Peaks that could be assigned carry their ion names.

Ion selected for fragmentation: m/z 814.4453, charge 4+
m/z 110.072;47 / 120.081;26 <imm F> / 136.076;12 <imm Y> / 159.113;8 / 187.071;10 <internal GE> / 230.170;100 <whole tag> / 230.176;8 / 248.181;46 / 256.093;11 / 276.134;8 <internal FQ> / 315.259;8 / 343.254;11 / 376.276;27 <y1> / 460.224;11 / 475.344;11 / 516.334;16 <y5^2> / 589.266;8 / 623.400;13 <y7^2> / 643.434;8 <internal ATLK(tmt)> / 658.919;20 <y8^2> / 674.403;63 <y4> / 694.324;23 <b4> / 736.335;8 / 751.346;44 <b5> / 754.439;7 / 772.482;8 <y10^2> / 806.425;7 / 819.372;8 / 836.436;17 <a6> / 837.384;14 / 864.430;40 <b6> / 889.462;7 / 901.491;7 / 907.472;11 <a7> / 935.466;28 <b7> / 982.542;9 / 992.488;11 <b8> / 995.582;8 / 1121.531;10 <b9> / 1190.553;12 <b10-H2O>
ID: (tmt)-YGEDGLAGESVEFQNLATLK(tmt)PSNK(tmt) (confidence 99%)
Mods: a TMT 6/10/11-plex tag on the N-terminus, a TMT 6/10/11-plex tag on K20 and a TMT 6/10/11-plex tag on K24
Formula: C136[13C]12H235N32[15N]3O46
Matched intensity: 67%
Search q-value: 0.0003
Protein match: DNA-directed RNA polymerase II subunit RPB1 (POLR2A, P24928)
Taxon: Homo sapiens
Neutral mass: 3253.752 Da

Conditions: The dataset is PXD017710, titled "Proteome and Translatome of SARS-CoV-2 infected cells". Taxon: Homo sapiens. The sample: run type: fraction series; material: cells; fraction: 5. Proteins were digested with trypsin. The fragmentation method was HCD, and the measurements were made on Q Exactive HF.